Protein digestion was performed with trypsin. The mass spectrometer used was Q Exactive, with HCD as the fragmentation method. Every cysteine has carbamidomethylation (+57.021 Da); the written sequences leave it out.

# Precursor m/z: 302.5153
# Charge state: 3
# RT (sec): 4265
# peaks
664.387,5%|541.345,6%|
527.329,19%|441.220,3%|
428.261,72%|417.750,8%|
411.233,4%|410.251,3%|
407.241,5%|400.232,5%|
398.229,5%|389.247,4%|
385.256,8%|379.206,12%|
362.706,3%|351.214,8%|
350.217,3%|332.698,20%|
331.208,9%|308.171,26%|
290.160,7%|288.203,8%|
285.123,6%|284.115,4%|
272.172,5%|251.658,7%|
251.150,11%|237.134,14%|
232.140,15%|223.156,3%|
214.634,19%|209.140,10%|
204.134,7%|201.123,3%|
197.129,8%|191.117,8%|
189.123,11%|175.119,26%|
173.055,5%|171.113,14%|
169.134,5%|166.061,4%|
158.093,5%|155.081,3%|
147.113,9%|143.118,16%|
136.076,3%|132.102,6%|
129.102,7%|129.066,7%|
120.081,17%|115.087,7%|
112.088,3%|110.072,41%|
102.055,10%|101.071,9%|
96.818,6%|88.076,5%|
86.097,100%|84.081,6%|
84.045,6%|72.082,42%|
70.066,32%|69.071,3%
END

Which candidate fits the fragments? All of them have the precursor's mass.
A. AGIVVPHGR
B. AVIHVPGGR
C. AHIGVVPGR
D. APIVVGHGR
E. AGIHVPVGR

Option E, AGIHVPVGR. In terms of matched b and y ions, the counts are 7 for A, 4 for B, 7 for C, 3 for D and 11 for E.

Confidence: secure, 99%
Assigned peaks: {"immonium P": 70.07, "immonium V": 72.08, "immonium L/I": 86.10, "a2": 101.07, "immonium H": 110.07, "immonium R-NH3": 112.09, "b2": 129.07, "internal GI-CO": 143.12, "y1-NH3": 158.09, "internal VP-CO": 169.13, "internal GI": 171.11, "y1": 175.12, "internal VP": 197.13, "internal HV-CO": 209.14, "y4++": 214.63, "internal IH-CO": 223.16, "y2": 232.14, "internal HV": 237.13, "internal IH": 251.15, "internal GIH": 308.17, "y3": 331.21, "y6++": 332.70, "internal IHV": 350.22, "a4": 351.21, "b4": 379.21, "internal GIHV": 407.24, "y4-H2O": 410.25, "y4-NH3": 411.23, "y8++": 417.75, "y4": 428.26, "y5": 527.33, "y6": 664.39}